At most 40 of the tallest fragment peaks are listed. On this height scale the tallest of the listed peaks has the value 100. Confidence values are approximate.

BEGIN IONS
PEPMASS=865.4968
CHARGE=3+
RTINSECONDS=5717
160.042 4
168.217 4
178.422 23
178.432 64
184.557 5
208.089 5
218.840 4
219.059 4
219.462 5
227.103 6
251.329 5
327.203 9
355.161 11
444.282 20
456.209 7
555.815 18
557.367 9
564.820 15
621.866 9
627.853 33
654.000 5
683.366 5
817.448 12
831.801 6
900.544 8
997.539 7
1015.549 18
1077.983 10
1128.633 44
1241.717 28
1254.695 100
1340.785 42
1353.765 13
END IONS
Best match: KIADFELPTIIVPEQTIEIPSIK
Confidence in the match: 90%
Mods: none
Explained intensity: 70%
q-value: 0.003
Source protein: Apolipoprotein B-100 (APOB, P04114)
Species: Homo sapiens
Measured neutral mass: 2593.469 Da
What each peak is:
227.103,PE internal
355.161,PEQ internal
444.282,y4
456.209,PEQT internal
555.815,b10-H2O²⁺
557.367,y5
564.820,b10²⁺
627.853,y11²⁺
817.448,b7
900.544,y8
997.539,b9-H2O
1015.549,b9
1128.633,b10
1241.717,b11
1254.695,y11
1340.785,b12
1353.765,y12

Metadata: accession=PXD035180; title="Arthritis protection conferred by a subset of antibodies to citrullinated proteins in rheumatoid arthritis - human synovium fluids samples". The sample was taken from Homo sapiens. Experimental condition: material: synovial fluid, immunoprecipitated; clinical group: rheumatoid arthritis. Digest: trypsin. Spectra were recorded on Orbitrap Fusion Lumos using HCD fragmentation.